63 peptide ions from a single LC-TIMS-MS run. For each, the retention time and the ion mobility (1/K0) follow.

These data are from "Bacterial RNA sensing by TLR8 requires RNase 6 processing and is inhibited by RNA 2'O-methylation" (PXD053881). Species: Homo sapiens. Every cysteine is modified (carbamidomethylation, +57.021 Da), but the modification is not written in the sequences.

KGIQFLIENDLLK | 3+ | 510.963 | 76.9 min | 0.788
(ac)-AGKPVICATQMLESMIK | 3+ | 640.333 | 86.7 min | 0.907
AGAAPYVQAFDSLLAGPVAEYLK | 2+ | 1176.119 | 95.1 min | 1.320
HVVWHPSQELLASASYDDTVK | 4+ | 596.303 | 58.4 min | 0.894
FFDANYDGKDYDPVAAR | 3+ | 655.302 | 55.4 min | 0.883
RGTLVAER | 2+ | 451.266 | 6.4 min | 0.817
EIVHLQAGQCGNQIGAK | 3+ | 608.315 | 30.8 min | 0.836
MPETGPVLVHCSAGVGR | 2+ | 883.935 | 38.0 min | 1.171
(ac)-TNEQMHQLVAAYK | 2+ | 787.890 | 42.7 min | 1.036
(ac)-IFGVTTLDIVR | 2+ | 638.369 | 90.9 min | 0.919
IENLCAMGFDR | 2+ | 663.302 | 56.1 min | 0.955
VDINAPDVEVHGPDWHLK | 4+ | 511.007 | 63.1 min | 0.818
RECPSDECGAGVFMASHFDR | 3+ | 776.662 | 46.8 min | 1.013
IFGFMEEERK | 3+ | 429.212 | 50.0 min | 0.756
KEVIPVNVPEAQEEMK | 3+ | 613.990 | 50.8 min | 0.853
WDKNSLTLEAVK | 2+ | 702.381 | 47.3 min | 1.004
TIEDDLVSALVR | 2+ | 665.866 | 83.9 min | 0.949
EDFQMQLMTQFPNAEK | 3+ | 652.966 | 77.8 min | 0.867
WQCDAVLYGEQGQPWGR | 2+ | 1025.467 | 68.6 min | 1.168
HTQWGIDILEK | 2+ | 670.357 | 62.2 min | 0.955
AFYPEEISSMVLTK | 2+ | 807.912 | 80.6 min | 1.046
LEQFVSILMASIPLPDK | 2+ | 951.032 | 95.2 min | 1.144
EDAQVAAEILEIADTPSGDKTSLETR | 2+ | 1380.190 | 81.0 min | 1.386
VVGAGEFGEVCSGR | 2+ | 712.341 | 39.4 min | 0.965
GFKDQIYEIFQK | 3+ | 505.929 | 72.2 min | 0.771
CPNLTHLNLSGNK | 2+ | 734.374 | 33.6 min | 0.985
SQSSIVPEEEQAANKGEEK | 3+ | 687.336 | 19.4 min | 0.951
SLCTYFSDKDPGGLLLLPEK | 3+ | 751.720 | 81.4 min | 0.914
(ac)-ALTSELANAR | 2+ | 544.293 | 36.7 min | 0.908
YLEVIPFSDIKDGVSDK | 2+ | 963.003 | 74.6 min | 1.161
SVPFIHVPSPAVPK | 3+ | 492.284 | 63.6 min | 0.787
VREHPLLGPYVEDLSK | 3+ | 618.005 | 51.6 min | 0.856
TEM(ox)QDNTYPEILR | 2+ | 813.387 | 46.6 min | 1.039
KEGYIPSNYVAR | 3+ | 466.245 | 28.3 min | 0.790
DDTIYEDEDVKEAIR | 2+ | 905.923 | 46.6 min | 1.111
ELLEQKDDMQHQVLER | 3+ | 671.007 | 36.6 min | 0.919
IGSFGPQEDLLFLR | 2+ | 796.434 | 84.5 min | 1.090
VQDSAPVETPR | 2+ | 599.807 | 15.5 min | 0.907
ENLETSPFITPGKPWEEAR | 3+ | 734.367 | 66.5 min | 0.910
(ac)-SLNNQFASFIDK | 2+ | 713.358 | 75.1 min | 0.995
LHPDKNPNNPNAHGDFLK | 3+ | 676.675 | 14.2 min | 0.857
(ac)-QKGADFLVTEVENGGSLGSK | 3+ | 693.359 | 64.7 min | 0.876
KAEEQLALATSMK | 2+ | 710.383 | 31.3 min | 1.016
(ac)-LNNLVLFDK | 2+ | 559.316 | 77.7 min | 0.878
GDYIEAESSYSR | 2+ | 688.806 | 29.4 min | 0.962
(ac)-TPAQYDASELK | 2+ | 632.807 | 23.5 min | 0.945
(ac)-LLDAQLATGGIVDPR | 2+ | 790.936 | 82.4 min | 1.141
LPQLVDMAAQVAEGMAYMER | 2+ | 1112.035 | 95.1 min | 1.232
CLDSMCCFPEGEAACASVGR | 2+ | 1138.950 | 61.7 min | 1.199
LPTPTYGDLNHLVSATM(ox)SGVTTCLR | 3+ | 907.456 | 88.5 min | 1.016
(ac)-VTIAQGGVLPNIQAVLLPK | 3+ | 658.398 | 91.3 min | 0.925
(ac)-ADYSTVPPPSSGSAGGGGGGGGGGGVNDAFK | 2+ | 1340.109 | 59.2 min | 1.298
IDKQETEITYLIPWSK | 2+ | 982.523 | 77.0 min | 1.180
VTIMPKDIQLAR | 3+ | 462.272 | 51.3 min | 0.816
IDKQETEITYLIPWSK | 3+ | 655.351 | 77.0 min | 0.852
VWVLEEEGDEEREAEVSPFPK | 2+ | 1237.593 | 71.8 min | 1.414
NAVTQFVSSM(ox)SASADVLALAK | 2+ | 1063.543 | 82.9 min | 1.235
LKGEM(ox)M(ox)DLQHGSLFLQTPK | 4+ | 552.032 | 45.5 min | 0.832
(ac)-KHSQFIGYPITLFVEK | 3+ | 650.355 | 82.6 min | 0.833
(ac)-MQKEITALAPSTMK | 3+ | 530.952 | 39.4 min | 0.830
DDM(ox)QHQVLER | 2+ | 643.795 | 9.1 min | 0.940
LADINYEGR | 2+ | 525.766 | 26.8 min | 0.854
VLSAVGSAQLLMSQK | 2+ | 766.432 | 67.6 min | 1.113